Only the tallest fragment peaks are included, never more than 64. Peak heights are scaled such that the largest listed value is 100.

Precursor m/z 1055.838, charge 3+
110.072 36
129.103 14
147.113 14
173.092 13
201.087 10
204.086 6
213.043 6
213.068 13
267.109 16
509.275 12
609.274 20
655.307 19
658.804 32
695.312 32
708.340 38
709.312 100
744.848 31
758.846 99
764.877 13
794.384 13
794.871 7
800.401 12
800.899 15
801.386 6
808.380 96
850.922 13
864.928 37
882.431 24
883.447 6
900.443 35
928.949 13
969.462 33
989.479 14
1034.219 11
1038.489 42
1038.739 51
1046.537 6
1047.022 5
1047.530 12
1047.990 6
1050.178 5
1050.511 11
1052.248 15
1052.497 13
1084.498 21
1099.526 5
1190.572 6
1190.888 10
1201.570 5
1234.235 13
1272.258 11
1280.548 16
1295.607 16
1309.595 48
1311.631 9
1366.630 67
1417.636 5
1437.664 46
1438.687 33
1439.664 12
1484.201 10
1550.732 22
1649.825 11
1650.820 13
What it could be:
1. AEPDESNARYFHVVIAGPQDSPFEGGTFK [0.90]
Modifications: none
Calculated mass: 3164.4839 Da
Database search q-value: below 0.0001
From protein: Ubiquitin-conjugating enzyme E2 N (Ube2n, P61089)
Location: 25-53
Organism: Mus musculus
Neutral mass: 3164.492 Da
Order not shown by the fragments: A1-E2, P3-F11, P18-Q19, P22-E24, G25-F28
Assignments: 110.072 = immonium H; 129.103 = y1-H2O; 147.113 = y1; 173.092 = a2; 201.087 = b2; 509.275 = y5; 655.307 = y12++; 709.312 = b12++; 758.846 = b13++; 808.380 = b14++; 864.928 = b15++; 882.431 = y8; 900.443 = b16++; 928.949 = b17++; 969.462 = y9; 1050.178 = prec-NH3+++; 1050.511 = prec-NH3+++ isotope; 1084.498 = y10; 1280.548 = b11; 1309.595 = y12; 1366.630 = y13; 1417.636 = b12; 1437.664 = y14; 1550.732 = y15; 1649.825 = y16; 1650.820 = y16 isotope

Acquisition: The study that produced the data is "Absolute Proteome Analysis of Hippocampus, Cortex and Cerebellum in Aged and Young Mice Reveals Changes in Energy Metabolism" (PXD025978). Organism: Mus musculus. Sample details: strain: C57BL/10J; extract: SDS lysate, MED FASP LysC and trypsin digest. The digest was prepared with trypsin. Fragmentation: HCD; instrument: Q Exactive HF.